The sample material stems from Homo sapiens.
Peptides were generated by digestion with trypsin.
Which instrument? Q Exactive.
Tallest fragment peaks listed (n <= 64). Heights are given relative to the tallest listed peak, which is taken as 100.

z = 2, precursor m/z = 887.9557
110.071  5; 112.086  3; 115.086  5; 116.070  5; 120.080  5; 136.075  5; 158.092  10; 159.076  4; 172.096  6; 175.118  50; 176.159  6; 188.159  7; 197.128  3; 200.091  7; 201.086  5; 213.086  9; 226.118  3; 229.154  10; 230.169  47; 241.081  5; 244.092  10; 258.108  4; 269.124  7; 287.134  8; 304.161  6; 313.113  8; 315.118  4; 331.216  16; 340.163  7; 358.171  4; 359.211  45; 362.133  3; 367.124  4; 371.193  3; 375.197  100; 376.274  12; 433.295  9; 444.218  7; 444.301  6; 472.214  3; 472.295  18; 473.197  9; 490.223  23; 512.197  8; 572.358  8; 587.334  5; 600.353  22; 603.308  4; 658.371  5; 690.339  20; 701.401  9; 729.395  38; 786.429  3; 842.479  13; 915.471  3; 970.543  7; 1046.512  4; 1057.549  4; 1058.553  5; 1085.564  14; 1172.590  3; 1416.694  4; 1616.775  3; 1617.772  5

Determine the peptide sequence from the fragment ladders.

Precursor: m/z 887.9557; charge: 2+; neutral mass: 1773.897 Da.

Take water plus a proton (19.018) as the start and read the y series from the C-terminus:
y1 175.118: +156.100 = R
y2 304.161: +129.043 = E
y3 375.197: +71.036 = A
y4 490.223: +115.026 = perhaps D
y5 603.308: +113.085 = L/I
y6 690.339: +87.031 = S
y(n) 1046.512: +356.173 = a gap, left open
y(n) 1416.694: +370.182 = a gap, left open
Last y -> MH+ (whole peptide): 358.21 = E with the terminal +229.16

b series, N-terminal residue first, counted from a proton (1.007):
b1 359.211: +358.204 = E with the terminal +229.16
b2 472.295: +113.084 = L/I
b3 600.353: +128.058 = Q
b4 729.395: +129.042 = E
b5 842.479: +113.084 = L/I
b6 970.543: +128.064 = Q
b7 1085.564: +115.021 = D
b8 1172.590: +87.026 = S

What the steps support is [TMT6plex]-ELQELQDSL{115.026}AER; they leave the rest open. Read L as L or I.

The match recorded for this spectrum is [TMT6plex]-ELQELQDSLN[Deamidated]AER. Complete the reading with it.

The gap of 115.026 is N[Deamidated], calculated 115.027.
Peptide mass: 1773.895 Da (calculated).

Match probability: 0.99
Marked peaks: 112.086 Imm-R-NH3, 158.092 y1-NH3, 175.118 y1, 201.086 int(AE), 230.169 tag ion, 244.092 int(QD), 258.108 int(QE), 287.134 y2-NH3, 304.161 y2, 331.216 a1, 358.171 y3-NH3, 359.211 b1, 371.193 int(LQE), 375.197 y3, 444.301 a2, 472.214 y4-H2O, 472.295 b2, 473.197 y4-NH3, 490.223 y4, 572.358 a3, 600.353 b3, 603.308 y5, 690.339 y6, 701.401 a4, 729.395 b4, 842.479 b5, 970.543 b6, 1046.512 y9, 1085.564 b7, 1172.590 b8, 1416.694 y12